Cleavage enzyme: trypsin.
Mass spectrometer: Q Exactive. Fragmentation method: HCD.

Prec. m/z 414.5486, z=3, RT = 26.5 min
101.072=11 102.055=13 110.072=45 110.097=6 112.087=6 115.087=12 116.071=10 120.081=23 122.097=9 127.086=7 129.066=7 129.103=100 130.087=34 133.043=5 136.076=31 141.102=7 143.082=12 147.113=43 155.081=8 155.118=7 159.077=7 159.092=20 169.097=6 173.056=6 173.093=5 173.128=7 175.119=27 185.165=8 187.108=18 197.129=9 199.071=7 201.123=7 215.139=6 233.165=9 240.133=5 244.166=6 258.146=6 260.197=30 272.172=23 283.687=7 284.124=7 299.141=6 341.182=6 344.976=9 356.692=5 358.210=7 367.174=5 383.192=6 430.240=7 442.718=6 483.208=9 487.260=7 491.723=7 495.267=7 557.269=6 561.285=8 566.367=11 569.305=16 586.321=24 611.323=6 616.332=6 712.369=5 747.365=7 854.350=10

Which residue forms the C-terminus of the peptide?
Lysine (K).

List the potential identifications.
KASAHWEGDLK [99%]

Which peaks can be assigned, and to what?
129.103 [y1-H2O] | 110.072 [immonium H] | 147.113 [y1] | 130.087 [y1-NH3] | 260.197 [y2] | 159.092 [immonium W] | 102.055 [immonium E] | 483.208 [b9-NH3++] | 561.285 [y5] | 495.267 [b5] | 747.365 [y6] | 358.210 [b4] | 491.723 [b9++] | 442.718 [y7++] | 341.182 [b6++] | 557.269 [y10++] | 367.174 [internal ASAH]

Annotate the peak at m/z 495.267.
The peak at m/z 495.267 is assigned to b5, which represents the first 5 residues (KASAH), charge 1+.

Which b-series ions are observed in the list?
b4, b5, b6 and b9.

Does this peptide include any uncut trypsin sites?
1, after K1.